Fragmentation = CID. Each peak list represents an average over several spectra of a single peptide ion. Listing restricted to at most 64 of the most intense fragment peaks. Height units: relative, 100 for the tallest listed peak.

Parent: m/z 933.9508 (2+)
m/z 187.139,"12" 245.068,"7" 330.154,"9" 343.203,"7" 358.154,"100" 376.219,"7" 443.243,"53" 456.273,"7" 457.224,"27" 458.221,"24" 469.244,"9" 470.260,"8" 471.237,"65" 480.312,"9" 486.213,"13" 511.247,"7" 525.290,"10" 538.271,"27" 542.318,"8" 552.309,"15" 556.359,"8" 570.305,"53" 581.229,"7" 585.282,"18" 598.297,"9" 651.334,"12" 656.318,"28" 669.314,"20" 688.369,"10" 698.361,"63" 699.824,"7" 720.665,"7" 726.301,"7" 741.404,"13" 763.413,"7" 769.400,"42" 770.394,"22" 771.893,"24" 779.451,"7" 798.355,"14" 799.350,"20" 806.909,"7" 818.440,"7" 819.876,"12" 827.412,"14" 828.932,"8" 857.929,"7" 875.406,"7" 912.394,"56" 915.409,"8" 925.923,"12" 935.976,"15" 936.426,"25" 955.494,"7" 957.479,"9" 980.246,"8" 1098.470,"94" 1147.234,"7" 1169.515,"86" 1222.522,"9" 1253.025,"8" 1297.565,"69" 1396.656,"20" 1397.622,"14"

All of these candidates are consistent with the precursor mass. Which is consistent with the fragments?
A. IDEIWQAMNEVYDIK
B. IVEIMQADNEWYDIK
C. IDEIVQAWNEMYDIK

Option C, IDEIVQAWNEMYDIK. Per candidate, the matched b and y ions number 5 for A, 1 for B and 13 for C.

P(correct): 99%
Assigned peaks: 245.068: int DE | 330.154: a3 | 358.154: b3 | 443.243: a4 | 457.224: int DEIV | 470.260: int EIVQ | 471.237: b4 | 538.271: y4 | 570.305: b5 | 669.314: y5 | 698.361: b6 | 741.404: a7 | 769.400: b7 | 770.394: b7 isotope | 798.355: y6 | 819.876: y13++ | 912.394: y7 | 1098.470: y8 | 1169.515: y9 | 1297.565: y10